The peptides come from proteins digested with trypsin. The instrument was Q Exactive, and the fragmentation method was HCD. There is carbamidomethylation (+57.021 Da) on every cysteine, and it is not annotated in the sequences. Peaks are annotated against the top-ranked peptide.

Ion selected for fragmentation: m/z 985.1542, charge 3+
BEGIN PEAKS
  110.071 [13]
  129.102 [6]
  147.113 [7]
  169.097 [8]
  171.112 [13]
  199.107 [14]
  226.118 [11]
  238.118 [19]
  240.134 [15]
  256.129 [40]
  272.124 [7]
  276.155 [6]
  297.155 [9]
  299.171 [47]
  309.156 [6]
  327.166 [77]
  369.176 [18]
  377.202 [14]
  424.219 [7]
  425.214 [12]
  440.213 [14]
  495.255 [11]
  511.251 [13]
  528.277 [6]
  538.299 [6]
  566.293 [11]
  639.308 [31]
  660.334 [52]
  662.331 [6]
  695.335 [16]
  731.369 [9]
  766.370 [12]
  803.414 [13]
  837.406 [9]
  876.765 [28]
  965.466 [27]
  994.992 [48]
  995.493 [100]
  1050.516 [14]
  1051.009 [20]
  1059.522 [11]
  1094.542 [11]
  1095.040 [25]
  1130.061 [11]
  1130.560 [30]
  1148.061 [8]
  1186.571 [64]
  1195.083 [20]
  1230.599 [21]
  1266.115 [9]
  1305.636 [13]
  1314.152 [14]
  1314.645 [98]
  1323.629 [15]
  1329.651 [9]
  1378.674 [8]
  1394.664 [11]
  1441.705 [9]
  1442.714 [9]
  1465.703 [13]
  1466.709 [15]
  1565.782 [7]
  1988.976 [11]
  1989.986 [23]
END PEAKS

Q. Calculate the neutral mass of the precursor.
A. The m/z less the proton mass (1.00728), all multiplied by 3, is 2952.441 Da.

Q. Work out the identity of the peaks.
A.
147.113 → y1 +K
276.155 → y2 +E
377.202 → y3 +T
660.334 → y5 +PW
731.369 → y6 +A
1186.571 → y10
1323.629 → y11 +H
1394.664 → y12 +A
1465.703 → y13 +A
1988.976 → y18
994.992 → y18 2+
1094.542 → y20 2+ +AQ
1130.061 → y21 2+ +A
1314.152 → y25 2+
199.107 → b2 +PT
256.129 → b3 +G
327.166 → b4 +A
424.219 → b5 +P
495.255 → b6 +A
566.293 → b7 +A
695.335 → b8 +E
766.370 → b9 +A
837.406 → b10 +A
965.466 → b11 +Q
129.102 → y1-H2O
1050.516 → y19-NH3 2+
238.118 → b3-H2O
309.156 → b4-H2O
171.112 → a2
299.171 → a4
538.299 → a7
169.097 → int. AP
226.118 → int. QP
240.134 → int. APA
272.124 → int. AAE
297.155 → int. AQP
369.176 → int. PAAE
425.214 → int. AQPQ
440.213 → int. PAAEA
511.251 → int. PAAEAA
110.071 → imm(H)
995.493 → y18 2+ 13C
1051.009 → y19-NH3 2+ 13C
1095.040 → y20 2+ 13C
1466.709 → y13 13C
1989.986 → y18 13C

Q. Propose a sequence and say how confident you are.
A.
- PTGAPAAEAAQPQAQVAAHPEQTAPWTEK (0.99)

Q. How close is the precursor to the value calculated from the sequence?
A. The mass error is +1.4 ppm, as the calculated m/z is 985.1528.